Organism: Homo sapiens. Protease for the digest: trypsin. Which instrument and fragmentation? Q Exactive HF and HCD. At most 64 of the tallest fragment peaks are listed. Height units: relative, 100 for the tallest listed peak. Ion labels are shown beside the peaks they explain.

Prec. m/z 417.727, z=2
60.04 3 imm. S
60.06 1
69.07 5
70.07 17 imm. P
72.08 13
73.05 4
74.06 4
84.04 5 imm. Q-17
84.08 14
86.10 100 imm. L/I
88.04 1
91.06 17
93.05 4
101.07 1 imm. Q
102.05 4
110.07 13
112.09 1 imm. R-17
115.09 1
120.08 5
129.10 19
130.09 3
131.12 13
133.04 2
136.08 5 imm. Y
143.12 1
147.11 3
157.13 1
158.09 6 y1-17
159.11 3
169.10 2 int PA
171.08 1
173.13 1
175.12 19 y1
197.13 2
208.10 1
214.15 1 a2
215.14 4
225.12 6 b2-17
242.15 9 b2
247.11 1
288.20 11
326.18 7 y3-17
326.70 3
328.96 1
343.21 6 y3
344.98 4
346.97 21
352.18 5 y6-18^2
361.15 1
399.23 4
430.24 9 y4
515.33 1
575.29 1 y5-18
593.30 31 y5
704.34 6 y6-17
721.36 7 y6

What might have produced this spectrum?
1. IQYSPAR: very strong

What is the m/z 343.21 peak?
The ion observed at m/z 343.21 is y3. It represents the last 3 residues (PAR), charge 1+.

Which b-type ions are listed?
b2.

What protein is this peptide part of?
Proteoglycan 4 (PRG4, Q92954), residues 1318 to 1324.

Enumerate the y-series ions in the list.
y1, y3, y4, y5 and y6.